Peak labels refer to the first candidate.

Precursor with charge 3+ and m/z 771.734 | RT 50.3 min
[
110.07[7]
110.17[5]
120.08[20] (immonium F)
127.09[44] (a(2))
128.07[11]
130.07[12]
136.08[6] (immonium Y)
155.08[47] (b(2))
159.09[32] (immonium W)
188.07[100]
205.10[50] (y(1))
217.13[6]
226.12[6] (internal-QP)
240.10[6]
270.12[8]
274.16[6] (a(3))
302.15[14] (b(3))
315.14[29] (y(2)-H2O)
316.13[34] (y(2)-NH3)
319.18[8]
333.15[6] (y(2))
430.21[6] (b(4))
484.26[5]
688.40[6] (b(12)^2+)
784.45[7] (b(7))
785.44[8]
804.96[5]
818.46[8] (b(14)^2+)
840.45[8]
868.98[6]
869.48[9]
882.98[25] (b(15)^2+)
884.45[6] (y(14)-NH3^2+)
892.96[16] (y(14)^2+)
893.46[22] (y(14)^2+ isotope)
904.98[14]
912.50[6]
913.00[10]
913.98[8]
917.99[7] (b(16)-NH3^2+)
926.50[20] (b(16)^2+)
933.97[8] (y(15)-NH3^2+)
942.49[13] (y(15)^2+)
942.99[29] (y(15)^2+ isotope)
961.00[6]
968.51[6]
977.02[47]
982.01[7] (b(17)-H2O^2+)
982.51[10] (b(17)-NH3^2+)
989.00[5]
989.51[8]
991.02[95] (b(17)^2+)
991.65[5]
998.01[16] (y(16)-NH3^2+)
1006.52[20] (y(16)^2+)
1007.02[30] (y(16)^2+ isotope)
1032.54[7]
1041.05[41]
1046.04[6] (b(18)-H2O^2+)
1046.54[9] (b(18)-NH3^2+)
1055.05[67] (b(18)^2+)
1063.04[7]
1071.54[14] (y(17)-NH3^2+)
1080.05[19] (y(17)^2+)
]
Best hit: GPFQVVRPPLRQPYESEQW
P(correct): 0.99
Runners-up: nothing close
PTMs: none | Bonds covered: 11 of 18 | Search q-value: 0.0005 | Measured neutral mass: 2312.180 Da | Specificity: one end was not made by the enzyme

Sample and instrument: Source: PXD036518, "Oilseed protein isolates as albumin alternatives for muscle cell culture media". Alkaline extraction (pH 12.5), acid precipitation (pH 4.5), resolubilization at pH 7.2, 3 kDa ultrafiltration; DTT/IAA, S-trap trypsin digestion; nanoLC C18 100-min gradient, Orbitrap Exploris 480 DDA. Digested with trypsin. Peptides were fragmented with HCD and the spectra were recorded on Orbitrap Exploris 480.